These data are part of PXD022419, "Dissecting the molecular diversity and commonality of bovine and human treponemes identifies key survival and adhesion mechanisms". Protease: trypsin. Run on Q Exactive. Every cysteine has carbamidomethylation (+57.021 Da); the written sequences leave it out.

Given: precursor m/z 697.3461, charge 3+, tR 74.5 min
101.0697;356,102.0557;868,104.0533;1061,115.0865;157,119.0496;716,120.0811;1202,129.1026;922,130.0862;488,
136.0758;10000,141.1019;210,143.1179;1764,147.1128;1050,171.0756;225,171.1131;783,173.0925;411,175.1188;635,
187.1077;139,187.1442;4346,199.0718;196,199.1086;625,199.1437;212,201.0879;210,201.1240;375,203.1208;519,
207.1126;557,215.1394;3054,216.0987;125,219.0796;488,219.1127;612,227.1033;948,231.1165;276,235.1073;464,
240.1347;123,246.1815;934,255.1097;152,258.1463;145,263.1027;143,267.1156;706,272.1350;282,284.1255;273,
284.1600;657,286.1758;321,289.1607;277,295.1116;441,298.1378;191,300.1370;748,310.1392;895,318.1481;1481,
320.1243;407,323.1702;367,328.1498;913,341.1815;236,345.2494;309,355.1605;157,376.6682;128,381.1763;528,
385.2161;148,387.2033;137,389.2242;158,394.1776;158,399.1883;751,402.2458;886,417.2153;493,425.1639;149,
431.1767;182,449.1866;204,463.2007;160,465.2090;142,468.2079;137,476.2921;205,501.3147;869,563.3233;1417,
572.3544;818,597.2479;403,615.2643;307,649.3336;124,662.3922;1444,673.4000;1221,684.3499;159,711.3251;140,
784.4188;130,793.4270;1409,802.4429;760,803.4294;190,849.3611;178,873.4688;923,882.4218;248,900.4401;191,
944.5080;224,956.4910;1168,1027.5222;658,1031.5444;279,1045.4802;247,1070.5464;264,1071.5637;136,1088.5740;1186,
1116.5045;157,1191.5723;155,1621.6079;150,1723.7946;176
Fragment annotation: 102.0557 immonium E, 104.0533 immonium M, 129.1026 y1-H2O, 130.0862 y1-NH3, 136.0758 immonium Y, 147.1128 y1, 173.0925 internal TA, 187.1077 internal VS, 187.1442 a2, 199.1086 internal PE-CO, 199.1437 internal VV, 203.1208 internal MV-CO, 207.1126 internal YA-CO, 215.1394 b2, 219.0796 internal SM, 227.1033 internal PE, 231.1165 internal MV, 235.1073 internal YA, 246.1815 y2, 267.1156 internal YM-CO, 286.1758 b3, 295.1116 internal YM, 298.1378 internal APE, 300.1370 internal MVS-H2O, 310.1392 internal PET-H2O, 318.1481 internal MVS, 328.1498 internal PET, 345.2494 y3, 394.1776 internal YMV, 399.1883 internal APET, 417.2153 internal VSMV, 449.1866 internal MVSM, 476.2921 y4, 563.3233 y5, 615.2643 internal PETASE, 662.3922 y6, 684.3499 b7, 793.4270 y7, 882.4218 b9-H2O, 900.4401 b9, 956.4910 y8, 1027.5222 y9, 1045.4802 b10-H2O, 1116.5045 b11-H2O
Putative IDs:
1. TLAPETASEYAYMVSMVVK - 0.99
PTMs: none
Elemental formula: C93H148N20O30S2
Share of listed intensity explained: 66%
Bonds covered: 13 of 18
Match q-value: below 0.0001
Order taken from the database: T1-L2, P4-A7, S8-E9
Probable second peptide in the scan: GISTLVFDGIGSAAETAVINR, 3+, precursor 697.71. Ions: 171.1131 b2, 175.1188 y1, 258.1463 b3, 289.1607 y2, 402.2458 y3, 501.3147 y4, 572.3544 y5, 673.4000 y6, 802.4429 y7, 1031.5444 y10, 1088.5740 y11